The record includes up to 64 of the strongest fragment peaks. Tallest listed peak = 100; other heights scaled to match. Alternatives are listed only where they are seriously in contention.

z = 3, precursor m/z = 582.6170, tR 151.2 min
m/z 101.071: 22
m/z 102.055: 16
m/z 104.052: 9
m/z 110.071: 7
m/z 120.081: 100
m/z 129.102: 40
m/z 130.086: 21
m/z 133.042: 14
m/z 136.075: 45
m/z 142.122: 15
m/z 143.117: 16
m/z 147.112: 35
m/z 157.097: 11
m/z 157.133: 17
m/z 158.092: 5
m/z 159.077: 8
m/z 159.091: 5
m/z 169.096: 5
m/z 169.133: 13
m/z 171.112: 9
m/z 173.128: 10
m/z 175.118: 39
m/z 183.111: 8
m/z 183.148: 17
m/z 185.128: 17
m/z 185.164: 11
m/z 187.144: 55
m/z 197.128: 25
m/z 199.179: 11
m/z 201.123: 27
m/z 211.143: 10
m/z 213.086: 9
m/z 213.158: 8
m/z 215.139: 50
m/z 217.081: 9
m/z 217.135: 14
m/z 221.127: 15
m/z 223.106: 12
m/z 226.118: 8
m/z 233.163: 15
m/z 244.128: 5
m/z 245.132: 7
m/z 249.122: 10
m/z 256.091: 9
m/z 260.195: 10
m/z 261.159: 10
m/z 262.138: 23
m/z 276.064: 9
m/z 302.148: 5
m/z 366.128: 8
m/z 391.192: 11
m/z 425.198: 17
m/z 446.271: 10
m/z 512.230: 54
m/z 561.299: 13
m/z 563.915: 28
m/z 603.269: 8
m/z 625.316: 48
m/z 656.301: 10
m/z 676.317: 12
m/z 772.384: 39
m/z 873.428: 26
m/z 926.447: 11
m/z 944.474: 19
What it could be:
1) ITLDC[Carbamidomethyl]AQATFISYDK (very high)
Mods: carbamidomethylation on C5
Bonds covered: 10 of 14
From protein: Cleavage and polyadenylation specificity factor subunit 1 (CPSF1, Q10570)
Protein positions: 320-334
Organism: Homo sapiens
Precursor neutral mass: 1744.829 Da
Order taken from the database: I1-T2, L3-C5, A6-Q7
Ion assignments: 120.081 immonium F, 187.144 a2, 512.230 y4, 215.139 b2, 625.316 y5, 136.075 immonium Y, 129.102 y1-H2O, 772.384 y6, 147.112 y1, 201.123 int. IS, 873.428 b8, 197.128 b2-H2O, 262.138 y2, 101.071 immonium Q, 130.086 y1-NH3, 944.474 y8, 425.198 y3, 221.127 int. TF-CO, 233.163 int. FI-CO, 133.042 immonium C(cam), 926.447 y8-H2O, 173.128 int. IS-CO, 249.122 int. TF, 261.159 int. FI, 656.301 b6-H2O, 276.064 int. DC[Carbamidomethyl], 366.128 int. SYD, 183.111 int. IS-H2O, 603.269 b5, 244.128 y2-H2O

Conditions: organism=Homo sapiens. Enzymatic digestion was performed using trypsin. Dissociation method: HCD.